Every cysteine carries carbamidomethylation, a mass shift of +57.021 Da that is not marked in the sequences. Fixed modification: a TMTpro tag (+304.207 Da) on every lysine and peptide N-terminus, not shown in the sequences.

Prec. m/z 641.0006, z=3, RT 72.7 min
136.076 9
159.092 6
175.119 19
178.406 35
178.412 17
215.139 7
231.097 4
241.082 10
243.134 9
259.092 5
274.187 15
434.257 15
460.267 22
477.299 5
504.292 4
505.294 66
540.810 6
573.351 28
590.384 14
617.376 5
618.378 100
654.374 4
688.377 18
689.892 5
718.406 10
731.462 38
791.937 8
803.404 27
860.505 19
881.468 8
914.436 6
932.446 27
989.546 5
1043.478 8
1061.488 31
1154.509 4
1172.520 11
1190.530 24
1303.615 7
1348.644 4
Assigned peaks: 175.119 = y1 +R; 274.187 = y2 +V; 460.267 = y3 +W; 573.351 = y4 +L; 688.377 = y5 +D; 803.404 = y6 +D; 932.446 = y7 +E; 1061.488 = y8 +E; 1190.530 = y9 +E; 1303.615 = y10 +L; 434.257 = b1 +E; 505.294 = b2 +A; 618.378 = b3 +I; 731.462 = b4 +L; 860.505 = b5 +E; 989.546 = b6 +E; 1348.644 = b9 +EDD; 914.436 = y7-H2O; 1043.478 = y8-H2O; 1172.520 = y9-H2O; 477.299 = a2; 590.384 = a3; 215.139 = internal LE-CO; 231.097 = internal EE-CO; 241.082 = internal EE-H2O; 243.134 = internal LE; 259.092 = internal EE; 159.092 = Imm-W
Best candidate: EAILEEEDDLWVR
Confidence in the match: 0.99
Could also be: nothing close
Calculated mass: 1919.9801 Da
Bonds covered: 12 of 12
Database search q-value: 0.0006
Protein: Syntaxin-binding protein 3 (STXBP3, O00186)
Protein positions: 279-291
Order not shown by the fragments: none

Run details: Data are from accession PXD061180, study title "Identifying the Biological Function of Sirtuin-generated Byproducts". Sample species: Homo sapiens. Recorded for this sample: strain: HCT116; material: cell lysate; extract: soluble fraction after 48-58 °C heat gradient; multiplexed treatments: water control, O-acetyl-ADP-ribose, ADP-ribose, nicotinamide, NAD, AMP (1 mM each). Protease for the digest: trypsin. Fragmentation: HCD; instrument: Orbitrap Fusion Lumos.